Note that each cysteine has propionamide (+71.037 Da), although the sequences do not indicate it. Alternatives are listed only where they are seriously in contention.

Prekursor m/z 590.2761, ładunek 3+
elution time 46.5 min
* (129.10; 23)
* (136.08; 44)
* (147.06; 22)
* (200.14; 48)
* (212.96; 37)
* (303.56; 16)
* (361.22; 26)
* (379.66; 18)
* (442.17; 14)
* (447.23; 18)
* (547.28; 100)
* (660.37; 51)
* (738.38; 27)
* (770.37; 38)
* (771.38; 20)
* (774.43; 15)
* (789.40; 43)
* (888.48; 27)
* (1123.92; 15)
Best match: FSNQETCVEIGESVR
Confidence in the match: 90%
Molecular formula: C73H117N21O28S; Calculated monoisotopic mass: 1767.8098 Da; Precursor mass error: -1.9 ppm; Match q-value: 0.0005; Measured neutral mass: 1767.806 Da; Residues the ladder does not order: F1-C7, G11-E12, S13-R15
Interpreted peaks: 547.28 -> y5, 660.37 -> y6, 789.40 -> y7, 888.48 -> y8, 361.22 -> y3

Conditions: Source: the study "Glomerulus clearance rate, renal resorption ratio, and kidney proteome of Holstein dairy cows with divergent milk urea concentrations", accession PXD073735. The sample was taken from Bos taurus. The sample: strain: German Holstein; material: kidney cortex and medulla; medium: total mixed ration, 15% crude protein. Proteins were proteolysed with trypsin. Spectrometer: Q Exactive HF.